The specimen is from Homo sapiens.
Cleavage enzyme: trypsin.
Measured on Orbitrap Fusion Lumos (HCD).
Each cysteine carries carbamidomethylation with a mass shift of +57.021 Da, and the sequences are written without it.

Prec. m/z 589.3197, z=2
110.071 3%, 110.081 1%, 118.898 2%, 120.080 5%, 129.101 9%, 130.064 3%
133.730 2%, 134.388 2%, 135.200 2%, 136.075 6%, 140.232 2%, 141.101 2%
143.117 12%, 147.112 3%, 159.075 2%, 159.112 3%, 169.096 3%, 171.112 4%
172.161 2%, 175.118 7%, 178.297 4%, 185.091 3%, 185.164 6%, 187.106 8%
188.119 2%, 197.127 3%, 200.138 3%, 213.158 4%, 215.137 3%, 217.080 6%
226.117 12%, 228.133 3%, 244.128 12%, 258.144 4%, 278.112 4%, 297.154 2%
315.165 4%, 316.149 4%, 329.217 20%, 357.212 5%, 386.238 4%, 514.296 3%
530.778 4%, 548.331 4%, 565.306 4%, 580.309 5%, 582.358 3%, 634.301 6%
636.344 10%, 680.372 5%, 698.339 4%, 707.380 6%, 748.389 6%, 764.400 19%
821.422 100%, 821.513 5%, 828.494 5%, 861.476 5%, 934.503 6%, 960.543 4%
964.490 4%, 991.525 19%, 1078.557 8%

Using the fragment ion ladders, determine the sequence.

The precursor appears at m/z 589.3197 with charge 2+; its neutral mass is 1176.625 Da.

y series, C-terminal residue first, counted from water plus a proton (19.018):
y1 175.118: +156.100 = R
y? 565.306: +390.188 = a gap that this step does not resolve
y? 636.344: +71.038 = A
y? 707.380: +71.036 = A
y? 764.400: +57.020 = G
y? 821.422: +57.022 = G
y? 934.503: +113.081 = L/I
y? 991.525: +57.022 = G
y? 1078.557: +87.032 = S
Interval from the last y ion to the full peptide (MH+): 99.08 = V

b series from the N-terminal end, starting value H+ (1.007):
b? 187.106: +186.099 = perhaps W, or S + V (order unknown)
b? 244.128: +57.022 = G
b? 357.212: +113.084 = L/I

Sequence with mass gaps: VSGLGGAA{390.188}R. Each L may be isoleucine.

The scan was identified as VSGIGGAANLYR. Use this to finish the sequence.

- NLY: calculated 390.190, observed 390.188
Peptide mass: 1176.625 Da (calculated).

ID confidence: confident
Peak assignments:
  175.118 y1 +R
  565.306 y4 +NLY
  636.344 y5 +A
  707.380 y6 +A
  764.400 y7 +G
  821.422 y8 +G
  934.503 y9 +I
  991.525 y10 +G
  1078.557 y11 +S
  187.106 b2 +VS
  244.128 b3 +G
  357.212 b4 +I
  530.778 y11-H2O(2+)
  169.096 b2-H2O
  226.117 b3-H2O
  159.112 a2
  329.217 a4
  580.309 parent-H2O(2+)
  143.117 int GI-CO
  171.112 int GI
  200.138 int NL-CO
  228.133 int NL
  258.144 int SGI
  315.165 int SGIG
  136.075 Imm-Y